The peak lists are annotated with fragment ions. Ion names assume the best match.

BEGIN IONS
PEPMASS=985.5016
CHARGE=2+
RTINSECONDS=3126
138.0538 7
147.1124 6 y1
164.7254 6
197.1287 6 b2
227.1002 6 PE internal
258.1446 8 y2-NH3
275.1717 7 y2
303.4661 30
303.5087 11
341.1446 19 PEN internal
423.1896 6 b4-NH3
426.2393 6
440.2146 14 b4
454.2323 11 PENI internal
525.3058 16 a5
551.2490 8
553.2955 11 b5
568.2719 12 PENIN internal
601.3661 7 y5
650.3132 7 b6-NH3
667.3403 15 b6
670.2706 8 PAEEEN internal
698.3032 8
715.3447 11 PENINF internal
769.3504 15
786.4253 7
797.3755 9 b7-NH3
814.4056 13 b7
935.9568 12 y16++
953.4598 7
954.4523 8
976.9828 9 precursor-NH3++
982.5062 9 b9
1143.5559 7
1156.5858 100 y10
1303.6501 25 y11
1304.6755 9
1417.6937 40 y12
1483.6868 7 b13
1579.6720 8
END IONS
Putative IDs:
#1 VPENINFPAEEENVLQK	99%
Modified residues: none; Chemical formula: C87H136N22O30; Calculated mass: 1968.9793 Da; Precursor mass error: +4.8 ppm; Explained intensity: 74%; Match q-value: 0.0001; Source protein: Isoleucine--tRNA ligase, cytoplasmic (IleRS, Q8MSW0); Location: 13-29; Neutral mass: 1968.989 Da; Order not shown by the fragments: E3-N4, P8-A9, V14-L15

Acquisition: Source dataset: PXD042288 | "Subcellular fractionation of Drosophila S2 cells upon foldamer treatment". Sample origin: Drosophila melanogaster. Recorded for this sample: material: cultured cells; medium: Schneider's Drosophila medium; time: 48 h. The peptides come from proteins digested with trypsin. Which instrument and fragmentation? Q Exactive HF and HCD.